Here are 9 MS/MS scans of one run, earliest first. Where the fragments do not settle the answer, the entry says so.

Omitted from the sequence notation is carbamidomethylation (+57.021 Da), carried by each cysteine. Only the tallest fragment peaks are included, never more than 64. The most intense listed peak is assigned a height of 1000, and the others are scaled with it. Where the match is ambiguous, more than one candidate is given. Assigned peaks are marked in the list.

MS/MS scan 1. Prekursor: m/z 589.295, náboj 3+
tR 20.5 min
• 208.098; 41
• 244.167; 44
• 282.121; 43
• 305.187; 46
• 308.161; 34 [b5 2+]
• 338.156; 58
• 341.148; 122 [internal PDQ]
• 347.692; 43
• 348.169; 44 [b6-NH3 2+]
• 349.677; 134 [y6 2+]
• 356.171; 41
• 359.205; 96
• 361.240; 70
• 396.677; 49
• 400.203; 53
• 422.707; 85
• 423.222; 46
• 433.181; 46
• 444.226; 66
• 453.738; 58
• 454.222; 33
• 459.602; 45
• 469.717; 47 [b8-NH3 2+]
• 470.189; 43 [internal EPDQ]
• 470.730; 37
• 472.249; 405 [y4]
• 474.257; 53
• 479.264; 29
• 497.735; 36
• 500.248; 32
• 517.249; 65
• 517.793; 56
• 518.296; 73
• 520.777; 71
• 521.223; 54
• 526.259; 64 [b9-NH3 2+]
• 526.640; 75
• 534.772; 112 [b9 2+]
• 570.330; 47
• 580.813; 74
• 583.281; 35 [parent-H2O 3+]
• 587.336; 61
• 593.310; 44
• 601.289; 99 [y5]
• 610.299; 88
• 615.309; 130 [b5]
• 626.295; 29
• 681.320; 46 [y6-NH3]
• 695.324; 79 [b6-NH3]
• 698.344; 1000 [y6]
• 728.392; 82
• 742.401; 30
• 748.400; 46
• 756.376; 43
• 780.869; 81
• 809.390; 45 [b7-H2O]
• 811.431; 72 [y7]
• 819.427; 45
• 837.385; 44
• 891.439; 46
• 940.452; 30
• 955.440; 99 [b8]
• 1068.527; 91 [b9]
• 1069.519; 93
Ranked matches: {"KKNDEPDQLPEPAER": "90%"}
Elemental formula: C74H120N22O28
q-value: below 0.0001
Order taken from the database: K1-E5, P6-Q8, P12-R15

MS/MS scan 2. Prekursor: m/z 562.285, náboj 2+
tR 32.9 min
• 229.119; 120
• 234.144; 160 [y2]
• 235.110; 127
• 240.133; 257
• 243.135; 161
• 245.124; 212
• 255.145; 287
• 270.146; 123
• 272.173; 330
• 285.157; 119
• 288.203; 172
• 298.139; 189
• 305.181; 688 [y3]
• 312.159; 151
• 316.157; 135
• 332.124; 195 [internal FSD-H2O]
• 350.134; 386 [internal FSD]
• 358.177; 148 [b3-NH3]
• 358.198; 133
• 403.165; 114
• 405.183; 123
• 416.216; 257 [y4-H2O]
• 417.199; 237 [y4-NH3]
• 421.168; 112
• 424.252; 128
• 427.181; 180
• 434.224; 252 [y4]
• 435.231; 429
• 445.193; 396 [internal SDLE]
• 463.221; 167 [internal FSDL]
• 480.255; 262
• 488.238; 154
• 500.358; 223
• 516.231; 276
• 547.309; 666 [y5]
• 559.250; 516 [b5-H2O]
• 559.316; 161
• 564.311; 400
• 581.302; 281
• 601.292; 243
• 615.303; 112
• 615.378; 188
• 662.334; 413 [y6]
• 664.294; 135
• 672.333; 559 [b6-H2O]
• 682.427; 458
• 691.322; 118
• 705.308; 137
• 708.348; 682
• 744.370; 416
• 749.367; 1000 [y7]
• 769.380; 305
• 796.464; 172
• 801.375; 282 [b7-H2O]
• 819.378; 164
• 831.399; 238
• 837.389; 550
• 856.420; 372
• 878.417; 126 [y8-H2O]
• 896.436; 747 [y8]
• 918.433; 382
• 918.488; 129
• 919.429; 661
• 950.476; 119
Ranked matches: {"QVFSDLEASK": "99%"}
Elemental formula: C49H78N12O18
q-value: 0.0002
Order taken from the database: Q1-V2, S9-K10

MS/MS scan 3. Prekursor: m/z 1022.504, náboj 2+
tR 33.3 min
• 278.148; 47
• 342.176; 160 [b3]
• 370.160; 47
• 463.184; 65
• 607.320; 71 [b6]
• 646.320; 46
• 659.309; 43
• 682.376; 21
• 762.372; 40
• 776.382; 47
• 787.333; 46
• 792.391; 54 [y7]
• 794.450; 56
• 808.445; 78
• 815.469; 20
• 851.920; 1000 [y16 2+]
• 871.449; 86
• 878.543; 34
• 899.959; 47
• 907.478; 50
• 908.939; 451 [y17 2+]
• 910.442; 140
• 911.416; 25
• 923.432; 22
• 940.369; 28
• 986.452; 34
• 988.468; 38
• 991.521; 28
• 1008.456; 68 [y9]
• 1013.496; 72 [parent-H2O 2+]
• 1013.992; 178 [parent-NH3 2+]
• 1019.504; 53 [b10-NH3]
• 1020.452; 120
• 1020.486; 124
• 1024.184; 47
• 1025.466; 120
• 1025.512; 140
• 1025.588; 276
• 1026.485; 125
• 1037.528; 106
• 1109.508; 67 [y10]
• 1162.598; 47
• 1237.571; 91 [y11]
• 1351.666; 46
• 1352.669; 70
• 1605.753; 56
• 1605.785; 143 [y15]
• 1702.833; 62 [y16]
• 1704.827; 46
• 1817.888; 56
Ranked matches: {"VQNPPASIQTSENTEAVMK": "90%"}
Elemental formula: C85H142N24O32S
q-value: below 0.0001
Order taken from the database: V1-Q2, P5-A6, S7-I8, S11-E12, N13-K19

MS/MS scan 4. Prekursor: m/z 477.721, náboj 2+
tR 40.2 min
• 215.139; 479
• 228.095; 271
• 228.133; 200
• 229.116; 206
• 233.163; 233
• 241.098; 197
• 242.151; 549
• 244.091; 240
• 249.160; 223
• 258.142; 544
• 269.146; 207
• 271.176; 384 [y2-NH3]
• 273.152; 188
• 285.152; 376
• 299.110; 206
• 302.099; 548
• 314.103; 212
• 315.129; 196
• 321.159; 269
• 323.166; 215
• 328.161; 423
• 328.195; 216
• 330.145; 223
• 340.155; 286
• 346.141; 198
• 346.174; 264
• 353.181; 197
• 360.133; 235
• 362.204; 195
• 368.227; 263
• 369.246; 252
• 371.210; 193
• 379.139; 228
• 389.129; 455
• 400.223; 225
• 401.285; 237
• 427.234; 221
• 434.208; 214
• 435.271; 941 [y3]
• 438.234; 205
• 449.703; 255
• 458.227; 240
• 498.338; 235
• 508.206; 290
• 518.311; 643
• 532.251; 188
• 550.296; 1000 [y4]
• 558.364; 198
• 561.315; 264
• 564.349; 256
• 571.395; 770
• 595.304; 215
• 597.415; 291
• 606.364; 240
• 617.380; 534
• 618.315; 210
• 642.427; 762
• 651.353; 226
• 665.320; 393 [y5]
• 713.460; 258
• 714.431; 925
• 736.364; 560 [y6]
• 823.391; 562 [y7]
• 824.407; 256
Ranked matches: {"MSADDFIR": "99%"}
Elemental formula: C40H63N11O14S
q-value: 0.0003
Order taken from the database: F6-R8

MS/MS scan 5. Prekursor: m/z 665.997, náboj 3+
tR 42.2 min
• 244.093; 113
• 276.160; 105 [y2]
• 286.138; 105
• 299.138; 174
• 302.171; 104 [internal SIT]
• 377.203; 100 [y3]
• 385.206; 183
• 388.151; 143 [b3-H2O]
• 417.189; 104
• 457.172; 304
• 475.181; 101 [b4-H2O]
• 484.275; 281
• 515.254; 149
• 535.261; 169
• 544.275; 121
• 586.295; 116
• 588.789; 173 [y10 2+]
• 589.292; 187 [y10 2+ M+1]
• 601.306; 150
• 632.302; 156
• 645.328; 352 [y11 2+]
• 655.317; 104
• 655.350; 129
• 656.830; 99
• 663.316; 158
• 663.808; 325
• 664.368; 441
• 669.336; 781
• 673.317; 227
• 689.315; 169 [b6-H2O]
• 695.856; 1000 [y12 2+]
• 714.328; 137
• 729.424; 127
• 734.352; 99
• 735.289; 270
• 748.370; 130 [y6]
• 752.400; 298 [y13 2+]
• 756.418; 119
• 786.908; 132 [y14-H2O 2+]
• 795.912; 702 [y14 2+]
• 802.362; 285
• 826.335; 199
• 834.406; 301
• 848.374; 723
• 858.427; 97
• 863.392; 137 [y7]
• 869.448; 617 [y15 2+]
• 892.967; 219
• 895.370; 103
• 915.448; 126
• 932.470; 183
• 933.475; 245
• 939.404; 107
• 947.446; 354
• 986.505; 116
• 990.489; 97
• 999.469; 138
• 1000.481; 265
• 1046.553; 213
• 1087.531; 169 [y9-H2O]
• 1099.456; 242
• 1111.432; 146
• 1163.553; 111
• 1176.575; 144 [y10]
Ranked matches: {"EEFSITLANKDEEITEK": "99%"}
Elemental formula: C86H138N20O34
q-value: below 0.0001
Order taken from the database: A8-K10, E12-I14, E16-K17

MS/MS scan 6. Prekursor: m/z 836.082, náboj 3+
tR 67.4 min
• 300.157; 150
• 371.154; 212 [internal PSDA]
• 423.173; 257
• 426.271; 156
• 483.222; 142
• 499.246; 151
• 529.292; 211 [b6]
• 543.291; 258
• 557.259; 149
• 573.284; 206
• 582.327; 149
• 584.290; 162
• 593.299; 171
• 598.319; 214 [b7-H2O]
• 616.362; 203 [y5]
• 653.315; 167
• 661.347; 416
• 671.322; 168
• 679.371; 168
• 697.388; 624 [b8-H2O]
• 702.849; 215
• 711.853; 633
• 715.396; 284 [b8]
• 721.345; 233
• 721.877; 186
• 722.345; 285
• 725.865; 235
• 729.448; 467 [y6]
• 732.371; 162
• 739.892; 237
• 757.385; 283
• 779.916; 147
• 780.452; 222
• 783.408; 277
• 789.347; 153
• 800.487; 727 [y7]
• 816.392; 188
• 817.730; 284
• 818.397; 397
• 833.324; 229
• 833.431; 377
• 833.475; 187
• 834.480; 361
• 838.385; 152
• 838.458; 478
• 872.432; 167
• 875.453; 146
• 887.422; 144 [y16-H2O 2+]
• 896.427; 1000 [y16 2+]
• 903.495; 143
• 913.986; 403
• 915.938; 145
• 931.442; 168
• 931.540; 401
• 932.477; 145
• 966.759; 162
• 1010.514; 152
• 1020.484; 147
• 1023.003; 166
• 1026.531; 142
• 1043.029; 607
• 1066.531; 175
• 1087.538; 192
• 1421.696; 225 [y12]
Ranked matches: {"GTGIVTSVPSDAPDDYMALQDLIK": "90%"}
Elemental formula: C109H176N26O39S
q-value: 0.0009
Order taken from the database: G1-T6, S7-V8, P9-A12, P13-M17, Q20-K24

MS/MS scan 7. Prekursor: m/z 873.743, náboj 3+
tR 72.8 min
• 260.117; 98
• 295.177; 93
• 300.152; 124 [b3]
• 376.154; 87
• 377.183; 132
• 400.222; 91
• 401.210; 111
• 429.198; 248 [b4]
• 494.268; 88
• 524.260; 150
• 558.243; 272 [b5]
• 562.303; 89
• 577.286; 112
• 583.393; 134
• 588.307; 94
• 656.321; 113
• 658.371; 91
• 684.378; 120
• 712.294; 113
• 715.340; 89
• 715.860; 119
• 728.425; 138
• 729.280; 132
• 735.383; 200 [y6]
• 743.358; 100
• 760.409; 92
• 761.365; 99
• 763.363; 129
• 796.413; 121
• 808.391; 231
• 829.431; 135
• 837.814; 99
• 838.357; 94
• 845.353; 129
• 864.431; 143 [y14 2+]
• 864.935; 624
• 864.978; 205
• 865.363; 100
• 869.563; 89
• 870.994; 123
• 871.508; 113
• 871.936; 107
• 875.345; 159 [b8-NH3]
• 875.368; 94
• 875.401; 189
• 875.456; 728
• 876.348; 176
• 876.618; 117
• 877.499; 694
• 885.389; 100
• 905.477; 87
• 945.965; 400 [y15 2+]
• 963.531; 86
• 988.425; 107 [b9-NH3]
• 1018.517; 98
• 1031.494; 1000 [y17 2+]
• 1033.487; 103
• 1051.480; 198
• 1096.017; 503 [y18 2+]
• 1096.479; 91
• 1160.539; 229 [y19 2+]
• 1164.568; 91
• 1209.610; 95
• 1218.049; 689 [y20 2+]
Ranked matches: {"LADEEGNYLQDAWEHILTCVSR": "90%"}
Elemental formula: C113H171N31O39S
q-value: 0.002
Order taken from the database: L1-A2, G6-N7, L9-I16, L17-R22

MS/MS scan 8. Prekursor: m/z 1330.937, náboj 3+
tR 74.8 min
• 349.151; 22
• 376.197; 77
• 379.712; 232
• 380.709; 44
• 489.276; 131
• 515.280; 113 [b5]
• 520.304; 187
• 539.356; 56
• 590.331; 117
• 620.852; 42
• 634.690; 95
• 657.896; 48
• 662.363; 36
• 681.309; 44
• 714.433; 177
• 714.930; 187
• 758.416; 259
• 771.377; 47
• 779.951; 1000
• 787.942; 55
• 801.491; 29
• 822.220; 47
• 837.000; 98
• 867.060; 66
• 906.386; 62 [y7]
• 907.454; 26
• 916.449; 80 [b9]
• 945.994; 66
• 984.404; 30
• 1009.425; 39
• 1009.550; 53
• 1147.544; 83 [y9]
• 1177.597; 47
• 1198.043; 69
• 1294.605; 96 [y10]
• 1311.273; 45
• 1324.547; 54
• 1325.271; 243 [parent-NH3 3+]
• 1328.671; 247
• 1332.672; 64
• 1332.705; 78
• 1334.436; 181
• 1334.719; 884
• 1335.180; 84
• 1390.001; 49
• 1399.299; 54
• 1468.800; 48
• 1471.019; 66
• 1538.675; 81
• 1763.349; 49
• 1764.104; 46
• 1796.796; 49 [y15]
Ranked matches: {"LSNTVGWSATSGQVDNWVYEEANSTFIQDEEMLNR": "60%", "another sequence or form": "40%"}

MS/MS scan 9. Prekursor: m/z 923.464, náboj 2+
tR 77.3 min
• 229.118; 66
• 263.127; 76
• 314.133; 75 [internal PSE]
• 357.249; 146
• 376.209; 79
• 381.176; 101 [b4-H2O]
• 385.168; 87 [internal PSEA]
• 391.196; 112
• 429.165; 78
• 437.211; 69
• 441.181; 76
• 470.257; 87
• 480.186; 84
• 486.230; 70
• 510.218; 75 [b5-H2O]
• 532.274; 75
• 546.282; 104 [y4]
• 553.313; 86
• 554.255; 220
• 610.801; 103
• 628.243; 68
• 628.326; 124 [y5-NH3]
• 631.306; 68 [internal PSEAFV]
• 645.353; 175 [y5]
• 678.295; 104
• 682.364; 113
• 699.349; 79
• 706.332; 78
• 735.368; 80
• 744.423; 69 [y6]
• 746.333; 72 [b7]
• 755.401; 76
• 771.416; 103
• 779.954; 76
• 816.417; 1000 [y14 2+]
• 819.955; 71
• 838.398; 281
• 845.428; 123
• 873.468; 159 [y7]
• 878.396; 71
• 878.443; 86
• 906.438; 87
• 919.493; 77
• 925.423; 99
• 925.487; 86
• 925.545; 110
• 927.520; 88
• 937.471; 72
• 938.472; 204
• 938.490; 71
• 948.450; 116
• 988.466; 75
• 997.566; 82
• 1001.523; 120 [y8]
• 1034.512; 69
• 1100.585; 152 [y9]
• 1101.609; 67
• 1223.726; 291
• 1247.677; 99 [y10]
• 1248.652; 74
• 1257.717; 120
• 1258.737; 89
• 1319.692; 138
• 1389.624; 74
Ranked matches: {"DVPSEAFVQEVVEELR": "99%"}
Elemental formula: C81H128N20O29
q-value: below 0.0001
Order taken from the database: D1-V2, P3-A6, E13-R16

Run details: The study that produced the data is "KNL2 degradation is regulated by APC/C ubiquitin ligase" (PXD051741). The sample derives from Arabidopsis thaliana. Sample details: extract: IgG bead affinity purification, in-gel tryptic digest. Proteolysis was carried out with trypsin. The peptides were measured on maXis.